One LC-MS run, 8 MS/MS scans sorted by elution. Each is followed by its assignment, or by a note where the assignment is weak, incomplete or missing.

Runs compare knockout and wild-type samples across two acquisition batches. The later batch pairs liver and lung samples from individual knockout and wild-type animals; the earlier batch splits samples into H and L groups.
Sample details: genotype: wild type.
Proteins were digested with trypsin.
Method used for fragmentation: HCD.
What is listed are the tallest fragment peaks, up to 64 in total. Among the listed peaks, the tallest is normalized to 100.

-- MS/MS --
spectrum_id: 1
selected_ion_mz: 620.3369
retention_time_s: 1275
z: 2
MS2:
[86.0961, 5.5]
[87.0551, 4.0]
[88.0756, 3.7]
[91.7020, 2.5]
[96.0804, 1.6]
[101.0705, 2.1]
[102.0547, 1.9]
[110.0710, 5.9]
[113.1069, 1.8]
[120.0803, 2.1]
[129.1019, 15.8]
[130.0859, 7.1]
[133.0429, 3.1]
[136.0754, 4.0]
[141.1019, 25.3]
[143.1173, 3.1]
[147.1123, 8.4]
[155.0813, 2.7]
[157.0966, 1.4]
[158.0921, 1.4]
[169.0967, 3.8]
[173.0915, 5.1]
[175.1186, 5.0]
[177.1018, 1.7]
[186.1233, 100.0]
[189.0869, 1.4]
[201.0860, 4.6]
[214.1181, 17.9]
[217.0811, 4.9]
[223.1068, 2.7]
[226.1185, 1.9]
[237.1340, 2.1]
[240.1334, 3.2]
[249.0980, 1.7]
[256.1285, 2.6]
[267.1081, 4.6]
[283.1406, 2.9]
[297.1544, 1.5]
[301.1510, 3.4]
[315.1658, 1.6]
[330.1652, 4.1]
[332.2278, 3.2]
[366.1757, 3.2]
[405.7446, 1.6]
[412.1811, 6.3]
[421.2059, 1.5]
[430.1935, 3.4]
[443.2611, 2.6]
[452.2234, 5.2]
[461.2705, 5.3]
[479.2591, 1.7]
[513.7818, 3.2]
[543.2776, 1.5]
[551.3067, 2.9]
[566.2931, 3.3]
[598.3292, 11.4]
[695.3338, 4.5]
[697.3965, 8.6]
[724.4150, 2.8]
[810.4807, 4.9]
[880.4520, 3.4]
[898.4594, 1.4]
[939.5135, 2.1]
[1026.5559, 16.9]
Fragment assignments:
ion	m/z
imm(L/I)	86.0961
a1	87.0551
imm(E)	102.0547
imm(H)	110.0710
y1-H2O	129.1019
y1-NH3	130.0859
y1	147.1123
a2	186.1233
int. SE-CO	189.0869
b2	214.1181
int. SE	217.0811
int. VH	237.1340
int. HE-H2O	249.0980
int. HE	267.1081
b3-H2O	283.1406
int. EGK-H2O	297.1544
b3	301.1510
int. EGK	315.1658
int. SEI	330.1652
y3	332.2278
int. VHE	366.1757
y7++	405.7446
b4-H2O	412.1811
b4	430.1935
y4-H2O	443.2611
int. HEGK	452.2234
y4	461.2705
int. EIVH	479.2591
y9++	513.7818
b5	543.2776
y5	598.3292
y6	697.3965
y7	810.4807
y9	1026.5559
Peptide matches:
* [Carbamidomethyl]-GVSEIVHEGKK - 65%
* another sequence or form - 35%

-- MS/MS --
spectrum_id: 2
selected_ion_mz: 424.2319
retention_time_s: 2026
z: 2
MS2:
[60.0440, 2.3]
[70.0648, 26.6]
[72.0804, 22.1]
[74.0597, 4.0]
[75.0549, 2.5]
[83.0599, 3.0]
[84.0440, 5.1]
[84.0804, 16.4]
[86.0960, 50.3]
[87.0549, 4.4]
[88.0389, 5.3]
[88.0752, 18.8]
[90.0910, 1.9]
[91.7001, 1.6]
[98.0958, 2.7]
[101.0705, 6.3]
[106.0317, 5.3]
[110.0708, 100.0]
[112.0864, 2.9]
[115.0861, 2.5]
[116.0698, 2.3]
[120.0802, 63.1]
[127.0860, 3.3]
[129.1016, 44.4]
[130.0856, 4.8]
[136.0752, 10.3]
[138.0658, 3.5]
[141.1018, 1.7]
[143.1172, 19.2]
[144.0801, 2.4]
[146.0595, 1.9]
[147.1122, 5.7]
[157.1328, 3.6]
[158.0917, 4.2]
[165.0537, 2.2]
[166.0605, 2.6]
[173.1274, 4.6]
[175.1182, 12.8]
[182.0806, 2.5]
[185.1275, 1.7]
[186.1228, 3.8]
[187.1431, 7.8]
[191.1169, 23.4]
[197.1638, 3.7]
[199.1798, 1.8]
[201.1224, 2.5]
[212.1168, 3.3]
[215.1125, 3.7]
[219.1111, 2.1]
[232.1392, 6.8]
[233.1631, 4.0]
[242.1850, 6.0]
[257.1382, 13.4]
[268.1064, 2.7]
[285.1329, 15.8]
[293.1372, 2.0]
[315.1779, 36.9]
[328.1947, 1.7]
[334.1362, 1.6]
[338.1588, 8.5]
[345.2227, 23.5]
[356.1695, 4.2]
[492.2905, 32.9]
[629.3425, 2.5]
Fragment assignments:
ion	m/z
imm(L/I)	86.0960
imm(H)	110.0708
imm(R-NH3)	112.0864
imm(F)	120.0802
y1-NH3	158.0917
y1	175.1182
a2	191.1169
y2-NH3	215.1125
b2	219.1111
y2	232.1392
int. FH-CO	257.1382
int. FH	285.1329
y5++	315.1779
y3-NH3	328.1947
b3-H2O	338.1588
y3	345.2227
b3	356.1695
y4	492.2905
y5	629.3425
Peptide matches:
* AFHFLGR - 95%
Mass error: -1.0 ppm
Matched intensity: 59%

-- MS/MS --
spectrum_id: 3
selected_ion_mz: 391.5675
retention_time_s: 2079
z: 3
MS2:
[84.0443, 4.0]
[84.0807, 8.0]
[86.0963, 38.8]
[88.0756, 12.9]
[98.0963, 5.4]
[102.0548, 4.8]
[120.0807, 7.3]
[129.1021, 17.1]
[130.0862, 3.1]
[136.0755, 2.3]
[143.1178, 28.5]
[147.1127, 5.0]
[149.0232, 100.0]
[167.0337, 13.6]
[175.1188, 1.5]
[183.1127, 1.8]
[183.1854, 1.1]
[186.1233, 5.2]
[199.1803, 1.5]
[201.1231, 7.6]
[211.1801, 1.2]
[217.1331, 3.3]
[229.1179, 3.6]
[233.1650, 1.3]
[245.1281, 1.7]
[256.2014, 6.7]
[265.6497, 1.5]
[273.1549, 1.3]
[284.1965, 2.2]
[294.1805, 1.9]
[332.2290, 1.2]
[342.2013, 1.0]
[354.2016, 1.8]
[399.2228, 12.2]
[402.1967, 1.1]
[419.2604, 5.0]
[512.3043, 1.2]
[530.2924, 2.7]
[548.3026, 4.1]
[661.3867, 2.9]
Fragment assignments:
ion	m/z
imm(E-H2O)	84.0443
imm(K-NH3)	84.0807
imm(L/I)	86.0963
imm(E)	102.0548
y1-H2O	129.1021
y1-NH3	130.0862
a1	143.1178
y1	147.1127
a2	256.2014
y5-H2O++	265.6497
int. SGK	273.1549
b2	284.1965
y3	332.2290
int. LDL	342.2013
b3	399.2228
int. ESGK	402.1967
y4	419.2604
b4	512.3043
y5-H2O	530.2924
y5	548.3026
y6	661.3867
Peptide matches:
* [Carbamidomethyl]-ILDLIESGKK - 75%
* another sequence or form - 25%

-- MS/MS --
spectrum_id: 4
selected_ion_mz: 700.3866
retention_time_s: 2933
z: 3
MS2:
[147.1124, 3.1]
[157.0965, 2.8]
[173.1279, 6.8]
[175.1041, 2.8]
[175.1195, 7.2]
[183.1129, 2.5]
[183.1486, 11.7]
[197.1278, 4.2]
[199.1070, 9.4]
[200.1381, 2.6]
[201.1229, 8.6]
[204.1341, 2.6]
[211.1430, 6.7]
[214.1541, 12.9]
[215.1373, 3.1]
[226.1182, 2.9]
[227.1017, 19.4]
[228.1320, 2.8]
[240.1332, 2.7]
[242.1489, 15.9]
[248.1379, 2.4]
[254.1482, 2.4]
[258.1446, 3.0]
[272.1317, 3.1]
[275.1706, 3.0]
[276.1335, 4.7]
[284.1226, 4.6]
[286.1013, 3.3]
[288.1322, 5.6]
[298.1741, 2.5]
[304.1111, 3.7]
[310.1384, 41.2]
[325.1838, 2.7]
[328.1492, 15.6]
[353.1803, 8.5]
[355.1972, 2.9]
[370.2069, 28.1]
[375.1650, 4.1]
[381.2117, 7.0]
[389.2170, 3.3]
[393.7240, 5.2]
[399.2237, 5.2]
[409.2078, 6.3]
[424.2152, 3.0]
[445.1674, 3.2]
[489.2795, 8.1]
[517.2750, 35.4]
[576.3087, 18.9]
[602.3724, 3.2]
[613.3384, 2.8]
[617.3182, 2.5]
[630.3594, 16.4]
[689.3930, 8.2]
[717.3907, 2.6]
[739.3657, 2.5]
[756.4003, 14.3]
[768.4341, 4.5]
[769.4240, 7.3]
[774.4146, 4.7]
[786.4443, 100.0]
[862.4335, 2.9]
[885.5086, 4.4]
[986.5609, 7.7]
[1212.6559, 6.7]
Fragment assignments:
ion	m/z
int. LS-CO	173.1279
y1	175.1195
int. LS-H2O	183.1129
int. IP-CO	183.1486
int. VP	197.1278
int. PE-CO	199.1070
int. LS	201.1229
int. IP	211.1430
a2	214.1541
int. PE	227.1017
int. LSG-H2O	240.1332
b2	242.1489
int. QF-CO	248.1379
int. LSG	258.1446
y2-NH3	272.1317
int. QF	276.1335
int. TVP	298.1741
int. PET-H2O	310.1384
int. PET	328.1492
b3-NH3	353.1803
int. SGIP	355.1972
b3	370.2069
int. QFL	389.2170
y7++	393.7240
int. PLST	399.2237
y4	489.2795
b4	517.2750
y5	576.3087
b5-NH3	613.3384
b5	630.3594
y6	689.3930
b6	717.3907
b7-H2O	756.4003
y7-H2O	768.4341
y7-NH3	769.4240
b7	774.4146
y7	786.4443
y8	885.5086
y9	986.5609
y11	1212.6559
Peptide matches:
* [Carbamidomethyl]-IAQFLSGIPETVPLSTVNR - 75%
* another sequence or form - 25%

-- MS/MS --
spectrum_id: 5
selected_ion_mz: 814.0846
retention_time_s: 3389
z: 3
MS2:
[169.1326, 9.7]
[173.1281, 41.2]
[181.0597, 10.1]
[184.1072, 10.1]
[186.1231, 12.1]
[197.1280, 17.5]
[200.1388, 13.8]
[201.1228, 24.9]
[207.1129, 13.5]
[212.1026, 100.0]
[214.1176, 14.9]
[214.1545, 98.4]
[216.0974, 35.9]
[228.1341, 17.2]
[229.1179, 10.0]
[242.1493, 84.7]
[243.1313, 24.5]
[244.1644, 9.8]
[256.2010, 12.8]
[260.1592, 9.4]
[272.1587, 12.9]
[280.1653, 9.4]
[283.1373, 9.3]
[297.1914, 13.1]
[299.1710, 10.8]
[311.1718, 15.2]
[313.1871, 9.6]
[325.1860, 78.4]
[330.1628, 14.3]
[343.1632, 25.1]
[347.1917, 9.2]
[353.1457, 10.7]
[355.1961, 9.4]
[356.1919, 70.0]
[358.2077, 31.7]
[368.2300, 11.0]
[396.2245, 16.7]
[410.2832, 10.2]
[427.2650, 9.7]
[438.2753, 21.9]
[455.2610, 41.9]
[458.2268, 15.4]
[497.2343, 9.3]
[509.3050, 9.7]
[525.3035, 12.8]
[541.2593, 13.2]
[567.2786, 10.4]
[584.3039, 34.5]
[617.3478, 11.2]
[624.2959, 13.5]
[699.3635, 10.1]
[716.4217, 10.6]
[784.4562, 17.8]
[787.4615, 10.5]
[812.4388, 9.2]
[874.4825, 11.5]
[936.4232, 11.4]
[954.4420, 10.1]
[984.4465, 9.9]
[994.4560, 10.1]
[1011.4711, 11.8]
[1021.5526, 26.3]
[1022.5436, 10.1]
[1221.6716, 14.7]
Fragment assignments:
ion	m/z
a2	214.1545
int. GTG	216.0974
b2	242.1493
y2-NH3	243.1313
y2	260.1592
int. TGL	272.1587
int. APN	283.1373
int. PNI	325.1860
y3-NH3	330.1628
int. NVE	343.1632
y3	347.1917
b3	356.1919
int. LAPN	396.2245
a4	427.2650
b4	455.2610
int. PNILS	525.3035
int. PDGTGL	541.2593
b5-NH3	567.2786
b5	584.3039
y7	784.4562
b9	954.4420
b10-NH3	994.4560
b10	1011.4711
Peptide matches:
* [Carbamidomethyl]-ALNVEPDGTGLTC[Carbamidomethyl]SLAPNILSQL - 40%
* another sequence or form - 60%

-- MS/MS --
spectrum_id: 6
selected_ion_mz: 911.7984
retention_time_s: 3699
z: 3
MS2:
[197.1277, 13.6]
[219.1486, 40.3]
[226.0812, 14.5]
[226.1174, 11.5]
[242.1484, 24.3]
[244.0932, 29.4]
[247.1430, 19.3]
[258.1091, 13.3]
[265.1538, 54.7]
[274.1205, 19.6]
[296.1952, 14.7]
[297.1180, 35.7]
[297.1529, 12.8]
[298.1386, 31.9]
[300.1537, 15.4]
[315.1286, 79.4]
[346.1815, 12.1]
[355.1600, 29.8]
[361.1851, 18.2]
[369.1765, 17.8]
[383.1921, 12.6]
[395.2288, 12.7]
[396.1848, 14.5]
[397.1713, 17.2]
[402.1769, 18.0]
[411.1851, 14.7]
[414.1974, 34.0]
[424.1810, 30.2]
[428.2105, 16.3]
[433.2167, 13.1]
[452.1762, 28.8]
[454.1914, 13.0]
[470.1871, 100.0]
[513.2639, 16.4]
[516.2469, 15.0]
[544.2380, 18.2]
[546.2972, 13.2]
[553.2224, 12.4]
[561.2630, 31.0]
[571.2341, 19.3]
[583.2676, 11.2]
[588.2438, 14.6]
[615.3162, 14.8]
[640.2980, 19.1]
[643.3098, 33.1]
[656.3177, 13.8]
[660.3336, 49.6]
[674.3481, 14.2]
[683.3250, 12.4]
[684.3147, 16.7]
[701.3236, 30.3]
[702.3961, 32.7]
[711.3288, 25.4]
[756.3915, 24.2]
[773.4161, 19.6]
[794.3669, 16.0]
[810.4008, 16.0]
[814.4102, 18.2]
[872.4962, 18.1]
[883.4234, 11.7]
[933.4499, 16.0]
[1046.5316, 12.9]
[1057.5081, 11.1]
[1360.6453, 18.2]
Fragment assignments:
ion	m/z
a2	219.1486
int. IGA	242.1484
b2	247.1430
int. AEG	258.1091
y2	265.1538
int. NEA-H2O	297.1180
int. PAE	298.1386
int. EAV	300.1537
int. NEA	315.1286
int. PAEG	355.1600
b3	361.1851
int. C[Carbamidomethyl]LQ	402.1769
int. VNEA	414.1974
int. LQEG	428.2105
int. PAEGD	470.1871
b5-NH3	544.2380
b5	561.2630
int. PAEGDI	583.2676
b6-NH3	643.3098
b6	660.3336
b7-NH3	756.3915
b7	773.4161
b8	933.4499
b9	1046.5316
b12	1360.6453
Peptide matches:
* FVNEAVLC[Carbamidomethyl]LQEGILATPAEGDIGAVF - 90%
Mass error: +0.1 ppm
Matched intensity: 54%

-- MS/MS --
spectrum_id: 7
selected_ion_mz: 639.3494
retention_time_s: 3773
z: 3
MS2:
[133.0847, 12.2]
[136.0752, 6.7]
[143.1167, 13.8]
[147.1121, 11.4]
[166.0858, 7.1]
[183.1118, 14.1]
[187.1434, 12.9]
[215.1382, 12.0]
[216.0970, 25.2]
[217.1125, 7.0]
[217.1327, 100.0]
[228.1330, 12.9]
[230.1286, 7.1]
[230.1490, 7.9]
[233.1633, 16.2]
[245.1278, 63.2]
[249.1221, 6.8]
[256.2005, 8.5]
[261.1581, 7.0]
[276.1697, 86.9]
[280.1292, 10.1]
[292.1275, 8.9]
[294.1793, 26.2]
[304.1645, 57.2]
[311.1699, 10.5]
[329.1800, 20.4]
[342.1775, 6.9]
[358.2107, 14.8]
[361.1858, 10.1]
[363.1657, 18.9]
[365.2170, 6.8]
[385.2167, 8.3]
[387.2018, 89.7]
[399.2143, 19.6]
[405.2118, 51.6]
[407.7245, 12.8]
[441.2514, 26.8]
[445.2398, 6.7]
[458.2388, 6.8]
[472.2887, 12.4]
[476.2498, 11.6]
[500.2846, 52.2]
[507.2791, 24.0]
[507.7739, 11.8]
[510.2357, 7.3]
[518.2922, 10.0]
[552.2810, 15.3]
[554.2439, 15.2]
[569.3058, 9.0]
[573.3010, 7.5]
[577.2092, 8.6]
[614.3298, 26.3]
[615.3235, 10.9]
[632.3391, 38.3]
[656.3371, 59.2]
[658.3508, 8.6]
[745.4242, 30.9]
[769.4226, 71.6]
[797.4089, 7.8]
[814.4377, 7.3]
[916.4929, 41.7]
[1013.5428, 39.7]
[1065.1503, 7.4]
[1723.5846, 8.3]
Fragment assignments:
ion	m/z
y1	147.1121
int. TL-CO	187.1434
int. TL	215.1382
int. SQ	216.0970
int. PF-CO	217.1327
int. LN	228.1330
int. FI-CO	233.1633
int. PF	245.1278
int. FT	249.1221
int. FI	261.1581
a2	276.1697
y2	294.1793
b2	304.1645
int. TLN-H2O	311.1699
int. TLN	329.1800
int. PFI	358.2107
int. SQF	363.1657
y6++	385.2167
b3-H2O	387.2018
b3	405.2118
y3	441.2514
int. PFIS	445.2398
int. FTLN	476.2498
b4-H2O	500.2846
y8++	507.2791
int. SQFF	510.2357
b4	518.2922
y4-NH3	552.2810
y4	569.3058
int. PFISQ	573.3010
b5-H2O	614.3298
b5	632.3391
y5	656.3371
b6	745.4242
y6	769.4226
b7-H2O	814.4377
y7	916.4929
y8	1013.5428
Peptide matches:
* [Carbamidomethyl]-VFTLNLSAPFISQFFK - 75%
* another sequence or form - 25%

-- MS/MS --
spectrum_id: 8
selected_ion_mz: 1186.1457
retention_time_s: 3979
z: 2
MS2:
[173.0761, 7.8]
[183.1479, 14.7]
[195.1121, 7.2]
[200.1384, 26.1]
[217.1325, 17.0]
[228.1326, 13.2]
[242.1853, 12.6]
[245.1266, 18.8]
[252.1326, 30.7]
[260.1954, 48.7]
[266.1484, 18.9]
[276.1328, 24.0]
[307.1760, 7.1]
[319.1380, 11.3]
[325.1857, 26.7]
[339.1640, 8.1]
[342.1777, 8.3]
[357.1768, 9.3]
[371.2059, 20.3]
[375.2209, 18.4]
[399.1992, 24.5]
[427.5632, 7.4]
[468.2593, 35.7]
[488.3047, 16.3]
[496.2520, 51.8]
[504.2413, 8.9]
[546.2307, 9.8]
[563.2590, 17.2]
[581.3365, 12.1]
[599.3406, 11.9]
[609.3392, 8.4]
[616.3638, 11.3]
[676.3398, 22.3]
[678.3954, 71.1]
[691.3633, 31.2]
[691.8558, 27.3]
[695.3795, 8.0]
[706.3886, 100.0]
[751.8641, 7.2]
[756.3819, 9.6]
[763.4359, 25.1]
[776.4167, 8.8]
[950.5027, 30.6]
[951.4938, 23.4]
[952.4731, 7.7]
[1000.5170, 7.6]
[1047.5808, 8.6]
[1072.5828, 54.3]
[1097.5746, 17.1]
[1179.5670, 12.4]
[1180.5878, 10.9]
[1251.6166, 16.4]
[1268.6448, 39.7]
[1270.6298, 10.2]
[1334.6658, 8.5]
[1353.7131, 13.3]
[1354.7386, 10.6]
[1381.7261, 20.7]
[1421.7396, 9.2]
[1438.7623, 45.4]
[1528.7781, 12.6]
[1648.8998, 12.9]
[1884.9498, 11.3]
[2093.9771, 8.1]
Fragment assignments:
ion	m/z
a2	200.1384
b2	228.1326
y2-H2O	242.1853
int. PPG	252.1326
y2	260.1954
b3-H2O	307.1760
int. FGN	319.1380
b3	325.1857
int. PFP	342.1777
int. QLD	357.1768
y3	375.2209
int. PGPF	399.1992
y4	488.3047
int. PPGPF	496.2520
int. FQLD	504.2413
int. PFFGN	563.2590
y5-NH3	599.3406
int. PGPFPI	609.3392
y5	616.3638
int. PFFGNI	676.3398
y6	763.4359
y9	1047.5808
y19++	1072.5828
b13	1381.7261
y12-NH3	1421.7396
y12	1438.7623
y14	1648.8998
Peptide matches:
* NLPPGPFPIPFFGNIFQLDLK - 99%
Mass error: -0.3 ppm
Matched intensity: 44%